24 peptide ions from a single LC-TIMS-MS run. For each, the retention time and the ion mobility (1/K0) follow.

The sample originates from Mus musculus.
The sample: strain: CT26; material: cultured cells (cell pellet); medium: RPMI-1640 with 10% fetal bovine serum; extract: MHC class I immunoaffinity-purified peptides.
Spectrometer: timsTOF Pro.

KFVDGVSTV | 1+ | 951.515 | 15.6 min | 1.144
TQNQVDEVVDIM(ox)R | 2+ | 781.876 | 17.7 min | 1.053
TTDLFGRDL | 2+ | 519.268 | 20.7 min | 0.878
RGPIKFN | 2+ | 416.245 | 9.6 min | 0.803
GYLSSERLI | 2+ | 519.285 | 19.7 min | 0.887
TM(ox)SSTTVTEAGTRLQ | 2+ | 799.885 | 12.8 min | 1.072
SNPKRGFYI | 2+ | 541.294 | 12.4 min | 0.918
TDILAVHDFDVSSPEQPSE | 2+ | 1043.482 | 23.8 min | 1.219
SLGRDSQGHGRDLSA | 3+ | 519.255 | 3.8 min | 0.821
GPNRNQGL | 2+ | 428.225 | 0.1 min | 0.780
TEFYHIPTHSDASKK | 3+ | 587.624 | 10.8 min | 0.867
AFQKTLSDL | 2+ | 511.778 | 17.4 min | 0.879
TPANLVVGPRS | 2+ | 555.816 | 14.6 min | 0.879
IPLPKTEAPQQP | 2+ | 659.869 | 15.9 min | 1.007
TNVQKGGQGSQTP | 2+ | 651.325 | 2.4 min | 0.946
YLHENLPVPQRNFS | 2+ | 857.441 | 17.4 min | 1.135
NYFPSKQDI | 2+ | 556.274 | 16.2 min | 0.901
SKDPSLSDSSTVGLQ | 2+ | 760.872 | 16.5 min | 1.090
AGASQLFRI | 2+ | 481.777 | 20.7 min | 0.837
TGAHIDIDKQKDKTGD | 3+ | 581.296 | 8.9 min | 0.843
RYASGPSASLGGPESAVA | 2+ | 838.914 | 16.1 min | 1.094
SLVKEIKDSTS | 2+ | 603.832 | 12.5 min | 0.965
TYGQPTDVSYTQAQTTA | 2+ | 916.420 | 17.0 min | 1.144
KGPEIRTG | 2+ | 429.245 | 11.6 min | 0.810